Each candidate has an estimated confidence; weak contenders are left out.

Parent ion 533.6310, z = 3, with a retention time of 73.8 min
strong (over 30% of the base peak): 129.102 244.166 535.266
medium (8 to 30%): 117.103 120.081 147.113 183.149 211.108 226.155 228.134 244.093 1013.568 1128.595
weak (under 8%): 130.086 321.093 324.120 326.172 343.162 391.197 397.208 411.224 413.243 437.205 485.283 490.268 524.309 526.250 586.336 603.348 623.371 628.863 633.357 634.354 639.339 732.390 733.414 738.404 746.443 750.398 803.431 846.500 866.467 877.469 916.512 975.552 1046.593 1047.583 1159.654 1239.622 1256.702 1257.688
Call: VQDPLAELVKFDPK
Confidence: 99%
Not ruled out: none
Monoisotopic mass: 1597.8716 Da | Matched intensity: 67% | Protein's organism: Mus musculus | Measured neutral mass: 1597.871 Da
Assignments: immonium F = 120.081, y1-H2O = 129.102, y1-NH3 = 130.086, y1 = 147.113, b2-NH3 = 211.108, y2-H2O = 226.155, b2 = 228.134, int. QD = 244.093, y2 = 244.166, int. DPL = 326.172, b3 = 343.162, int. KFD = 391.197, int. DPLA = 397.208, int. PLAE = 411.224, int. VKFD = 490.268, int. PLAEL = 524.309, int. PLAELV = 623.371, y11²⁺ = 628.863, y5 = 634.354, y6 = 733.414, y13²⁺ = 750.398, y7 = 846.500, b8 = 866.467, y8 = 975.552, y9 = 1046.593, y10 = 1159.654, y11 = 1256.702

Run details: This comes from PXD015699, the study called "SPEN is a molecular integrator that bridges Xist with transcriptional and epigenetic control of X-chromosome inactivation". In terms of species, the sample is from Mus musculus. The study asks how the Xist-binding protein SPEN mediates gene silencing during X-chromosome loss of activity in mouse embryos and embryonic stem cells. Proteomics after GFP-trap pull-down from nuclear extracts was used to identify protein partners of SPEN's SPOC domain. Digestion of the proteins employed trypsin. Run on Q Exactive HF-X, fragmented with HCD.